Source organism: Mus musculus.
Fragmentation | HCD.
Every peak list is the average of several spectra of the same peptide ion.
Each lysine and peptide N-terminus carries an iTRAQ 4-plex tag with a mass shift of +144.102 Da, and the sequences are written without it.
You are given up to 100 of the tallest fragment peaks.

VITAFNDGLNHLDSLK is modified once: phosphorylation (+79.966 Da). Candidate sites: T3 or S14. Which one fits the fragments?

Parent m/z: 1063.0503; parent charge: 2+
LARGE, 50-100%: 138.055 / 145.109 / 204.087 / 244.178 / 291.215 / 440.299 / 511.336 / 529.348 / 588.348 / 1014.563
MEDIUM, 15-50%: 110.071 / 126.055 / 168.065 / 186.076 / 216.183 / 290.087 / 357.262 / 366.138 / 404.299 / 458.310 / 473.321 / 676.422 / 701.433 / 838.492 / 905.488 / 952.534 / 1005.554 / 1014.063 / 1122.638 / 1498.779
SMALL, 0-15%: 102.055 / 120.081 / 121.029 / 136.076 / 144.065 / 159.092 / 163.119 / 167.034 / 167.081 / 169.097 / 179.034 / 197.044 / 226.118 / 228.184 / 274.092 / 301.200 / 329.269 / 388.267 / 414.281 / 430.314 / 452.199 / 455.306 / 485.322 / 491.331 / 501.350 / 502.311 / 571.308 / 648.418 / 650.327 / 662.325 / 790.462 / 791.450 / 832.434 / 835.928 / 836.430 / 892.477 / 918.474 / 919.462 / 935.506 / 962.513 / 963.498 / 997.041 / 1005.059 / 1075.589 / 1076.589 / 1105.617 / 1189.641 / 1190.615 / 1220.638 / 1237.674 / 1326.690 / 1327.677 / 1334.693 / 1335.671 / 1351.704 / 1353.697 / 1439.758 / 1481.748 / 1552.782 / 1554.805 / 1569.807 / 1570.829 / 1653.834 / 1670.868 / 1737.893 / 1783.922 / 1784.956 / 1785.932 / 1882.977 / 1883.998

b3 at 458.310, b4 at 529.348 and b7 at 905.488 can be explained by S14 but not by T3. The modification lies on S14, hence VITAFNDGLNHLDS(+79.97)LK.

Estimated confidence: very high
Peak labels:
ion	m/z
H immonium	110.071
F immonium	120.081
intact tag	145.109
a1	216.183
b1	244.178
y1	291.215
a2	329.269
b2	357.262
y2	404.299
a3	430.314
b3-H2O	440.299
b3	458.310
y3-H3PO4	473.321
a4	501.350
b4-H2O	511.336
b4	529.348
y3	571.308
y4-H3PO4	588.348
a5	648.418
b5	676.422
y5-H3PO4	701.433
b6	790.462
y14-H3PO4^2	835.928
y14-H3PO4^2 13C	836.430
y6-H3PO4	838.492
y15-H3PO4^2	892.477
b7	905.488
y6-H2O	918.474
y6-H2O 13C	919.462
y7-H3PO4	952.534
b8	962.513
parent-H3PO4^2	1014.063
parent-H3PO4^2 13C	1014.563
b9	1075.589
b9 13C	1076.589
y9-H3PO4	1122.638
b10	1189.641
y9	1220.638
y10-H3PO4	1237.674
b11	1326.690
b11 13C	1327.677
y11-H3PO4	1351.704
b12	1439.758
y12-H3PO4	1498.779
b13	1554.805
y13-H3PO4	1569.807
y13-H3PO4 13C	1570.829
y14-H3PO4	1670.868
y15-H3PO4	1783.922